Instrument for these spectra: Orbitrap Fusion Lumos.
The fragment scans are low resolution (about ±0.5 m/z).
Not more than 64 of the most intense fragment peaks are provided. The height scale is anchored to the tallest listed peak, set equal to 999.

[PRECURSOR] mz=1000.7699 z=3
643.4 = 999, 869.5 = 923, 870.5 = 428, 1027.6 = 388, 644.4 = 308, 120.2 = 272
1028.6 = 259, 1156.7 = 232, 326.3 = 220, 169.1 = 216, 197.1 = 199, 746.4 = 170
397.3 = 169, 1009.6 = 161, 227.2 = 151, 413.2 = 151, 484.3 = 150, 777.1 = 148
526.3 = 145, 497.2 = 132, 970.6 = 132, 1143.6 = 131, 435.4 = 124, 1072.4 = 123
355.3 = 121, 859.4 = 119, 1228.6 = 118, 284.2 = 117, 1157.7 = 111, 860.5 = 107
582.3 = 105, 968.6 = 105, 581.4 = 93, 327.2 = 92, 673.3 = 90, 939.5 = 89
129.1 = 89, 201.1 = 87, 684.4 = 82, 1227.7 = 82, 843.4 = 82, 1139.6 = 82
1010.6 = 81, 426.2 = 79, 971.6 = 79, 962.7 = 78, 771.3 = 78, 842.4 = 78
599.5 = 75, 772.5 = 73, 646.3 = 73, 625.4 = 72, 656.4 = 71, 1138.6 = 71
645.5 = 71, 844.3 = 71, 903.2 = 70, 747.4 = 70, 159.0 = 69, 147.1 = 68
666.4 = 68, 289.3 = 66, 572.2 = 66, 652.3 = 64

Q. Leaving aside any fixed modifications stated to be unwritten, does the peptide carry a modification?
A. The answer is yes: phosphorylation on S3.

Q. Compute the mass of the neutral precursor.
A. 2999.288 Da, obtained as 3 × (m/z − 1.00728).

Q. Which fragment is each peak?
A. 147.1 is y1+; 289.3 is y3+; 643.4 is y7+; 869.5 is y9+; 435.4 is y9++; 970.6 is y10+; 1027.6 is y11+; 1156.7 is y12+; 1227.7 is y13+; 777.1 is y16++; 582.3 is b4+; 1072.4 is b8+; 129.1 is y1-H2O+; 625.4 is y7-H2O+; 1009.6 is y11-H2O+; 1138.6 is y12-H2O+; 1139.6 is y12-NH3+; 284.2 is b2-NH3+; 484.3 is b4-H3PO4+; 746.4 is b6-H3PO4+; 859.4 is b7-H3PO4+; 939.5 is b7-H2O+; 1143.6 is b9+ or y23-H2O++; 968.6 is precursor-H3PO4+++; 120.2 is imm(F); 644.4 is y7+ iso1; 747.4 is b6-H3PO4+ iso1; 870.5 is y9+ iso1; 971.6 is y10+ iso1; 1010.6 is y11-H2O+ iso1; 1028.6 is y11+ iso1; 1157.7 is y12+ iso1

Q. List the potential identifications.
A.
1) WNS[Phospho]NDFIDAFASPVEAEGTPEPGAEAAK (95%)

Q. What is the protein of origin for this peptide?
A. Membrane-associated phosphatidylinositol transfer protein 1 (PITPNM1, O00562), residues 371 to 398.

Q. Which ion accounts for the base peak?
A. m/z 643.4 is labelled y7+, which refers to the last 7 residues (PGAEAAK), charge 1+.

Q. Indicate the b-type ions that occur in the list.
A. b4 and b8.

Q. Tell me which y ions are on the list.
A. y1, y3, y7, y9, y10, y11, y12, y13 and y16.